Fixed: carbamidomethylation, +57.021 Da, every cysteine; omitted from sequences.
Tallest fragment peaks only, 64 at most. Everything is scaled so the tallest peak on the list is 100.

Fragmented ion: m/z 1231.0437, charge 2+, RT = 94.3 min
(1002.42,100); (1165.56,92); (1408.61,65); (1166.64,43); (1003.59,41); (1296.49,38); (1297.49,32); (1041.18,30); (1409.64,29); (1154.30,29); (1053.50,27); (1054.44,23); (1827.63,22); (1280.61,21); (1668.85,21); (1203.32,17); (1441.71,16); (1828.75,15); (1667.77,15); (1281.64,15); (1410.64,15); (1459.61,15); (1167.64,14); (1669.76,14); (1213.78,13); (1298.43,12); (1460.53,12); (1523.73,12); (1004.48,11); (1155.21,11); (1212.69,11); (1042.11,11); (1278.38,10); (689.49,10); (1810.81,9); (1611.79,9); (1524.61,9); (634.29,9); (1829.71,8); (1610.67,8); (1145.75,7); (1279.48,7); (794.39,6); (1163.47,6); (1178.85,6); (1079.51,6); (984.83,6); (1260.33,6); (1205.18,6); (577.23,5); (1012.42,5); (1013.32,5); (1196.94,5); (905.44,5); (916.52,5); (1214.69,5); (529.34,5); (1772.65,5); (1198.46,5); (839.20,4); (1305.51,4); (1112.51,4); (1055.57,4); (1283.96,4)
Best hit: GPPEGPVCGSDGADYPSECQLLR
Match confidence: high, 99%
Theoretical neutral mass: 2460.0686 Da
Precursor error: +1.7 ppm
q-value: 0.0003
Neutral mass: 2460.073 Da
Residues the ladder does not order: G1-P2, P3-E4, P6-V7, G12-A13, S17-E18, Q20-R23
Explained peaks: 529.34: y4; 689.49: y5; 905.44: y7; 1002.42: y8; 1165.56: y9; 1280.61: y10; 1408.61: y12; 1523.73: y13; 1610.67: y14; 1667.77: y15; 1827.63: y16; 1012.42: y18²⁺; 1041.18: y19²⁺; 1154.30: y21²⁺; 634.29: b7; 794.39: b8; 1053.50: b11; 1296.49: b14; 1459.61: b15; 1772.65: b18; 1810.81: y16-NH3; 1163.47: b13-H2O; 1003.59: y8+i; 1054.44: b11+i; 1166.64: y9+i; 1281.64: y10+i; 1297.49: b14+i; 1409.64: y12+i; 1460.53: b15+i; 1524.61: y13+i; 1611.79: y14+i; 1828.75: y16+i

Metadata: Species sampled: Canis lupus familiaris. The sample: strain: MDCK; material: extracellular vesicles from conditioned medium; medium: MEM with 5% exosome-depleted FBS; extract: ultracentrifugation pellet, tryptic digest. The digest was prepared with trypsin. The peptides were measured on LTQ Orbitrap Elite. Fragment tolerance: 0.5 m/z.